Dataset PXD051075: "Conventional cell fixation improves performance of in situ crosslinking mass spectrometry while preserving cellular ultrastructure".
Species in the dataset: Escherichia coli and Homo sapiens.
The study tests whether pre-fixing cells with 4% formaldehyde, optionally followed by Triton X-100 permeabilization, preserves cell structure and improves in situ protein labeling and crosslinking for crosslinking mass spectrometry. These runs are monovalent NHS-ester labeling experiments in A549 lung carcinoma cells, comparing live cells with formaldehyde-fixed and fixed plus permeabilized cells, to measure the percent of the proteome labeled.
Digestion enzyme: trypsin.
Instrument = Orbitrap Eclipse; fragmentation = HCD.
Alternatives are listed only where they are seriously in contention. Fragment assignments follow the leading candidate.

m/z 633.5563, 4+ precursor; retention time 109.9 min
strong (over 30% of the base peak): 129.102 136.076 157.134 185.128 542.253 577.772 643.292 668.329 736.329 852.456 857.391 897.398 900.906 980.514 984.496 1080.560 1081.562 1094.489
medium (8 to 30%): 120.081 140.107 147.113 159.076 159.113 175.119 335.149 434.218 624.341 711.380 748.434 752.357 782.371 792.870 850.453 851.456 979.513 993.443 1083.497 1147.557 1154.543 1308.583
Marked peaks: Imm-Y = 136.076 | y1 = 175.119 | y2 = 335.149 | y3 = 434.218 | y9 2+ = 542.253 | y10 2+ = 577.772 | y11 2+ = 643.292 | y5 = 668.329 | y6 = 782.371 | y7 = 897.398 | b9 = 984.496 | y9 = 1083.497 | b10 = 1147.557 | y10 = 1154.543
Assignment: ANKEILDEAYVMASVDNPHVC(+57.02)R
Confidence in the match: 99%
Mass error: +0.7 ppm
Matched intensity: 39%
Backbone bonds with an ion: 11 of 21
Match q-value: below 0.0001
Source protein: Epidermal growth factor receptor (EGFR, P00533)
Protein positions: 755-776
Species: Homo sapiens
Stretches of unproven order: A1-A9, S14-V15, P18-H19